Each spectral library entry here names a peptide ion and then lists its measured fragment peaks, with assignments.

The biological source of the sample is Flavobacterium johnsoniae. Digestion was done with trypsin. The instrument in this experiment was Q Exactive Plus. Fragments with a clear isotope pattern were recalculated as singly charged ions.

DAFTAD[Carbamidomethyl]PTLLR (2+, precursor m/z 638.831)
96.677 / 2; 101.071 / 6; 102.055 / 8; 110.072 / 22; 120.081 / 100 [F immonium]; 129.102 / 20; 130.065 / 6; 130.087 / 6; 136.076 / 20; 138.092 / 4
141.066 / 4; 143.118 / 6; 147.113 / 9; 159.077 / 13 [a2]; 159.091 / 10; 175.119 / 10 [y1]; 187.071 / 13 [b2]; 187.144 / 5 [internal TL-CO]; 199.180 / 8 [internal LL-CO]; 200.139 / 5
201.123 / 2; 215.139 / 7 [internal TL]; 216.098 / 4; 221.128 / 8 [internal FT-CO]; 227.176 / 4 [internal LL]; 231.113 / 8 [internal FT-H2O]; 243.134 / 7; 247.256 / 3; 249.123 / 8 [internal FT]; 288.202 / 4 [y2]
289.121 / 3; 298.212 / 7; 299.170 / 4; 315.048 / 3; 333.746 / 3; 334.139 / 5 [b3]; 412.257 / 6; 417.176 / 6 [b4-H2O]; 424.526 / 3; 460.491 / 3
481.390 / 3; 488.213 / 5 [b5-H2O]; 517.727 / 3; 534.968 / 6; 536.790 / 3 [y9-H2O(2+)]; 599.292 / 3; 599.386 / 50 [y5]; 771.430 / 58 [y6]; 842.471 / 60 [y7]; 943.520 / 67 [y8]
1026.584 / 4; 1041.495 / 10
Est. probability: 90%

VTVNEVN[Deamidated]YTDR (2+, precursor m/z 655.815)
97.753 / 4; 101.071 / 10; 109.254 / 3; 110.071 / 7; 120.081 / 8; 122.082 / 3; 129.067 / 3; 129.102 / 21; 130.065 / 3; 130.086 / 3
136.075 / 29 [Y immonium]; 142.032 / 5; 143.118 / 6; 147.112 / 10; 159.092 / 4; 167.056 / 5; 173.128 / 54 [a2]; 175.119 / 13 [y1]; 176.021 / 3; 178.053 / 100
183.112 / 17 [b2-H2O]; 185.092 / 14; 201.123 / 23 [b2]; 207.113 / 4; 210.025 / 22; 214.118 / 5; 233.128 / 8; 244.092 / 9; 250.894 / 3; 261.123 / 3
282.179 / 8 [b3-H2O]; 303.722 / 3; 332.126 / 4; 343.162 / 4 [internal VNE]; 344.976 / 5; 357.067 / 14; 361.028 / 4; 390.161 / 6; 548.261 / 4; 554.259 / 26 [y4]
560.277 / 13; 632.779 / 4; 659.351 / 6; 669.287 / 23 [y5]; 768.350 / 11 [y6]; 822.412 / 4; 846.453 / 20; 897.393 / 10 [y7]; 977.479 / 24; 978.468 / 19
1011.429 / 20 [y8]; 1266.570 / 32; 1310.608 / 28
Est. probability: 99%

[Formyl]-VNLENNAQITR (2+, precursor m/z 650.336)
100.076 / 17 [a1]; 101.071 / 5 [Q immonium]; 102.055 / 9 [E immonium]; 120.081 / 11; 127.087 / 8; 128.071 / 23 [b1]; 129.102 / 22; 130.086 / 8; 136.075 / 22; 138.054 / 5
138.091 / 6; 147.112 / 11; 171.076 / 5; 175.119 / 26 [y1]; 186.087 / 5 [internal NA]; 187.107 / 44; 187.144 / 5 [internal IT-CO]; 189.087 / 11; 201.122 / 6; 211.144 / 4
214.071 / 4; 214.118 / 10 [a2]; 215.103 / 34; 215.139 / 20 [internal IT]; 217.082 / 26; 224.103 / 7 [b2-H2O]; 225.042 / 5; 229.118 / 11; 239.094 / 8; 242.113 / 78 [b2]
243.135 / 16 [internal LE]; 276.167 / 26 [y2]; 292.165 / 5; 310.175 / 5; 314.170 / 8; 327.202 / 29 [a3]; 355.070 / 11; 355.197 / 30 [b3]; 359.028 / 40; 381.212 / 4
389.250 / 22 [y3]; 429.088 / 13; 466.231 / 4 [b4-H2O]; 482.261 / 8; 517.308 / 14 [y4]; 588.345 / 28 [y5]; 702.388 / 23 [y6]; 712.382 / 13; 741.346 / 11; 783.361 / 9 [b7]
799.404 / 47 [y7-NH3]; 816.431 / 100 [y7]; 854.426 / 11; 855.433 / 14; 870.445 / 20; 927.457 / 10 [y8-H2O]; 928.451 / 26 [y8-NH3]; 945.473 / 90 [y8]; 956.440 / 6; 966.465 / 5
983.472 / 8; 984.486 / 46; 1058.547 / 18 [y9]; 1083.549 / 22
Est. probability: 85%

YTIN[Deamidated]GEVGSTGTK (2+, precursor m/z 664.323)
120.081 / 8; 127.087 / 2; 129.102 / 23 [y1-H2O]; 130.086 / 4 [y1-NH3]; 136.076 / 41 [Y immonium]; 147.112 / 10 [y1]; 155.082 / 2; 175.119 / 6; 178.053 / 2; 183.076 / 4
186.123 / 2; 187.144 / 15 [internal TI-CO]; 192.102 / 19; 201.123 / 2; 204.134 / 6; 214.118 / 9; 215.139 / 5 [internal TI]; 230.079 / 3; 237.123 / 32 [a2]; 247.108 / 21 [b2-H2O]
249.123 / 4; 265.118 / 27 [b2]; 291.167 / 11; 302.097 / 3 [internal N[Deamidated]GE]; 305.183 / 2 [y3]; 310.176 / 2; 333.188 / 2; 360.192 / 8 [b3-H2O]; 374.171 / 3; 401.166 / 2 [internal N[Deamidated]GEV]
406.229 / 5 [y4]; 432.224 / 2; 446.275 / 2; 461.203 / 3; 468.244 / 4; 493.261 / 4 [y5]; 550.286 / 24 [y6]; 577.274 / 2; 641.324 / 3; 641.811 / 2
645.362 / 3; 646.325 / 2; 649.350 / 20 [y7]; 654.821 / 2; 778.395 / 3 [y8]; 816.427 / 5; 835.412 / 20 [y9]; 841.459 / 2; 874.438 / 2; 914.421 / 2
932.426 / 12 [y10-H2O]; 945.472 / 4; 950.442 / 100 [y10]; 977.462 / 4; 978.463 / 7; 979.470 / 7; 1002.488 / 6; 1030.454 / 13; 1045.514 / 7 [y11-H2O]; 1058.551 / 3
1063.526 / 48 [y11]; 1164.568 / 7 [y12]; 1166.567 / 4; 1327.652 / 77
Est. probability: 98%